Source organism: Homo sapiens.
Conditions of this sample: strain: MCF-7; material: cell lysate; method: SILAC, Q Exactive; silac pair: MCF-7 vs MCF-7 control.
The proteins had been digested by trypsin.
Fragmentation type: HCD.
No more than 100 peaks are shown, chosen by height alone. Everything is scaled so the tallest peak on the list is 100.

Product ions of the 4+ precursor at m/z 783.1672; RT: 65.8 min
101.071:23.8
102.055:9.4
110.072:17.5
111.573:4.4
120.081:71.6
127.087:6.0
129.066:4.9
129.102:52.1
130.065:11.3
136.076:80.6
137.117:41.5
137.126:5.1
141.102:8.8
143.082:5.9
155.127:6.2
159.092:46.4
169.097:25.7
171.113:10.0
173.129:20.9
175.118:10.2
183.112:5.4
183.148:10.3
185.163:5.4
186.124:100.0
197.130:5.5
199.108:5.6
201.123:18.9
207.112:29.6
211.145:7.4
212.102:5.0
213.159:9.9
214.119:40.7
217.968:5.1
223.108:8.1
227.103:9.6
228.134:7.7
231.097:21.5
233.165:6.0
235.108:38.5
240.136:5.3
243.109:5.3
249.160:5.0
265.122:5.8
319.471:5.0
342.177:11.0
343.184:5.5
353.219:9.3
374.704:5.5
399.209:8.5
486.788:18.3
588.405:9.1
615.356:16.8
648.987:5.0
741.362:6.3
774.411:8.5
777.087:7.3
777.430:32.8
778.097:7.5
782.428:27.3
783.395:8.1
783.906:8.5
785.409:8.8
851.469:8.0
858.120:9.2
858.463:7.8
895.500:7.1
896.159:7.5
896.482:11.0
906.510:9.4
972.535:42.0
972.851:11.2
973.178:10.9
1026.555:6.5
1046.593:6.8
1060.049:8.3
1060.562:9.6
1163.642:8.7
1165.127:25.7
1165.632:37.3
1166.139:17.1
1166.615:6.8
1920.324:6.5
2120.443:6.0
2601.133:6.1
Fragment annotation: 186.124 a2 | 136.076 imm Y | 214.119 b2 | 1165.632 y21++ M+1 | 1165.127 y21++ | 1166.139 y21++ M+2 | 615.356 y6 | 175.118 y1 | 906.510 y8 | 102.055 imm E | 858.120 y23+++ | 1163.642 y11 | 1060.049 y19++ | 228.134 internal-VGA | 777.087 y21+++
Matches:
  NVTELNEPLSNEERNLLSVAYKNVVGAR picked at isotope +1: good
Elemental formula: C134H222N40O46
Intensity explained: 30%
Bonds covered: 8 of 27
Protein's organism: Homo sapiens
Precursor neutral mass: 3128.640 Da (M+1 peak)